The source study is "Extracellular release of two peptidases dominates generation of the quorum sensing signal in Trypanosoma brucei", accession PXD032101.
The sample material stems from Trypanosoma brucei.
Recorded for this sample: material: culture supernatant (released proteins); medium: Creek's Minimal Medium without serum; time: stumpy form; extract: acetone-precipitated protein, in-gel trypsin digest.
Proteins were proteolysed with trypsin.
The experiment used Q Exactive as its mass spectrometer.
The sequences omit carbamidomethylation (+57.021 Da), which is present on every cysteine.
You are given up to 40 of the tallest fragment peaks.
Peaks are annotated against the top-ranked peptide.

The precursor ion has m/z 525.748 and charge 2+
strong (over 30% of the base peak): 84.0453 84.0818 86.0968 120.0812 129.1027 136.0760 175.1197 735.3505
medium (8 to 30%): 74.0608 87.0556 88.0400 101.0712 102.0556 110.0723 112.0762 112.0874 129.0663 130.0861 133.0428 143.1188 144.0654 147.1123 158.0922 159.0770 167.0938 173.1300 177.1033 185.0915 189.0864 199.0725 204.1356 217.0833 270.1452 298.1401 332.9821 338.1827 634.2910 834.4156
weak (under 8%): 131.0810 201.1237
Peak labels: 86.0968 -> L/I immonium, 84.0453 -> E-H2O immonium, 735.3505 -> y6, 175.1197 -> y1, 189.0864 -> a2, 199.0725 -> b2-H2O, 634.2910 -> y5, 217.0833 -> b2, 102.0556 -> E immonium, 74.0608 -> T immonium, 298.1401 -> b3-H2O, 158.0922 -> y1-NH3, 88.0400 -> a1, 112.0874 -> R-NH3 immonium, 133.0428 -> C(cam) immonium, 834.4156 -> y7
Assignment: DTVTGECIR (confidence 98%)
PTMs: only the fixed ones | Intensity explained: 48% | Backbone bonds with an ion: 4 of 8 | Source protein: glycine--tRNA ligase (Tb11.01.1400, Q383W5) | Position in protein: 98-106